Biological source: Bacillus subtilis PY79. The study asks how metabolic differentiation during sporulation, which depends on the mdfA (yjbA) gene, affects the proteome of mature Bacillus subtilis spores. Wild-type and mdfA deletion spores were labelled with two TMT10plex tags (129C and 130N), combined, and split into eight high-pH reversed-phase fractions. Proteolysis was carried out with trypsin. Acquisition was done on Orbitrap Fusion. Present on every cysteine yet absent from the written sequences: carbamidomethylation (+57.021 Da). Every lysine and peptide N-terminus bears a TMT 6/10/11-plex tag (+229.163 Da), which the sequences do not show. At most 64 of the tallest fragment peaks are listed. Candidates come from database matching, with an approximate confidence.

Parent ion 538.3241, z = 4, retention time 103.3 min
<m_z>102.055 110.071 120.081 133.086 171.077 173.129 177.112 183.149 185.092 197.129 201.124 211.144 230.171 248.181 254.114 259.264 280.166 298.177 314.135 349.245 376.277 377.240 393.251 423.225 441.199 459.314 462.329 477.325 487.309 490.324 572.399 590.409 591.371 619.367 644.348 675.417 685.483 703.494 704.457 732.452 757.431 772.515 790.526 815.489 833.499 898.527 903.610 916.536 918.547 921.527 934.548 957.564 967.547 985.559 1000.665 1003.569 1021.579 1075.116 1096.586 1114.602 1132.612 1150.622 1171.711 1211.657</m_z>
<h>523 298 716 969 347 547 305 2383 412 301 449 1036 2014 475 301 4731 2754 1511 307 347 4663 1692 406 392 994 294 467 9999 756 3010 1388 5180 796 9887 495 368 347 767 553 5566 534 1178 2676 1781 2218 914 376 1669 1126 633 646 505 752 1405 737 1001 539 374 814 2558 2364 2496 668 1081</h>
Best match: FIELTTSEPISILTK
Confidence: secure
PTMs: only the fixed ones | Elemental formula: C94[13C]8H170N18[15N]2O29 | Precursor error: +1.0 ppm | Explained intensity: 77% | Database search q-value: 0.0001 | From protein: D-alanyl-D-alanine carboxypeptidase DacF (dacF, P38422) | Residues: 304-318 | Taxon: Bacillus subtilis | Measured neutral mass: 2149.267 Da | Order not fixed by the main ion series: none
Peak labels:
| m/z | ion |
|---|---|
| 102.055 | imm E |
| 120.081 | imm F |
| 173.129 | int. IS-CO |
| 183.149 | int. PI-CO |
| 201.124 | int. IS |
| 211.144 | int. PI |
| 230.171 | whole tag |
| 280.166 | int. PIS-H2O |
| 298.177 | int. PIS |
| 314.135 | int. SEP |
| 349.245 | a1 |
| 376.277 | y1 |
| 377.240 | b1 |
| 459.314 | y2-H2O |
| 462.329 | a2 |
| 477.325 | y2 |
| 490.324 | b2 |
| 572.399 | y3-H2O |
| 590.409 | y3 |
| 591.371 | a3 |
| 619.367 | b3 |
| 685.483 | y4-H2O |
| 703.494 | y4 |
| 704.457 | a4 |
| 732.452 | b4 |
| 772.515 | y5-H2O |
| 790.526 | y5 |
| 815.489 | b5-H2O |
| 833.499 | b5 |
| 903.610 | y6 |
| 916.536 | b6-H2O |
| 934.548 | b6 |
| 1000.665 | y7 |
| 1003.569 | b7-H2O |
| 1021.579 | b7 |
| 1132.612 | b8-H2O |
| 1150.622 | b8 |